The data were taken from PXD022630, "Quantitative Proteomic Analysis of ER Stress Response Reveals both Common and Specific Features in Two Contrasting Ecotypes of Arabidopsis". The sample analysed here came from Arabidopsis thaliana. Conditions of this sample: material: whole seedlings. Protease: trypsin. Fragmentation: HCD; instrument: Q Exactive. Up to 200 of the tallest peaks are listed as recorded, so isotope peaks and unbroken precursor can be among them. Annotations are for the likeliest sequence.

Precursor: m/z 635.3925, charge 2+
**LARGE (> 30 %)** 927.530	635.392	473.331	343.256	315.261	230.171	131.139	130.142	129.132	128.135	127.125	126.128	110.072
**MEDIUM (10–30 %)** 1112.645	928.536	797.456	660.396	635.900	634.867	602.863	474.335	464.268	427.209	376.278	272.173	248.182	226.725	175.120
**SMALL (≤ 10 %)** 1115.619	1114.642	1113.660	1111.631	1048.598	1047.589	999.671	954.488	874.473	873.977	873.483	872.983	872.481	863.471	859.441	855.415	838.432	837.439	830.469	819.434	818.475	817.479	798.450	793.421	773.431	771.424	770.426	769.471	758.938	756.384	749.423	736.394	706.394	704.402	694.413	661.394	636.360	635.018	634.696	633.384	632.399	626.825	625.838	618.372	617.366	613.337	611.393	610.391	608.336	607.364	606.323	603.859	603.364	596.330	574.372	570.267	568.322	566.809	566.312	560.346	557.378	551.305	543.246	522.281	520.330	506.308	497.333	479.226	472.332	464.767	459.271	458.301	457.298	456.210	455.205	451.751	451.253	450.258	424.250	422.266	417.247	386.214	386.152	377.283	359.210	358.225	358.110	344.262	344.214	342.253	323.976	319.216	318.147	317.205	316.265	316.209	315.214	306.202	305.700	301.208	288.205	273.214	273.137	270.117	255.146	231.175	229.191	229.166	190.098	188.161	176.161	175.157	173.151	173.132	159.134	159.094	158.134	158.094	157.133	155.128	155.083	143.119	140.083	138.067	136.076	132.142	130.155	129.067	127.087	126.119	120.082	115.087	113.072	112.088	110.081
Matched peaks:
376.278: y1+
473.331: y2+
610.391: y3+
830.469: y5+
927.530: y6+
464.268: y6++
343.256: b1+
497.333: b3+
660.396: b4+
797.456: b5+
315.261: a1+
632.399: a4+
769.471: a5+
635.392: parent++
127.087: int. PG-CO
155.083: int. PG
318.147: int. PGY
455.205: int. PGYH
110.072: imm. H
136.076: imm. Y
230.171: intact tag
126.119: tag reporter
126.128: tag reporter
127.125: tag reporter
128.135: tag reporter
129.132: tag reporter
130.142: tag reporter
131.139: tag reporter
132.142: tag reporter 13C
231.175: intact tag 13C
316.265: a1+ 13C
344.262: b1+ 13C
377.283: y1+ 13C
456.210: int. PGYH 13C
464.767: y6++ 13C
474.335: y2+ 13C
611.393: y3+ 13C
635.900: parent++ 13C
661.394: b4+ 13C
798.450: b5+ 13C
928.536: y6+ 13C
Match: [TMT6plex]-LPGYHPK[TMT6plex]
Conf.: 99%
Competing matches: none found
Mods: a TMT 6/10/11-plex tag on the N-terminus and a TMT 6/10/11-plex tag on K7
Calculated mass: 1268.7647 Da
Explained intensity: 69%
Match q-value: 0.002
Protein: Dehydrin ERD14 (ERD14, P42763)
Protein positions: 168-174
Protein's organism: Arabidopsis thaliana
Neutral mass: 1268.770 Da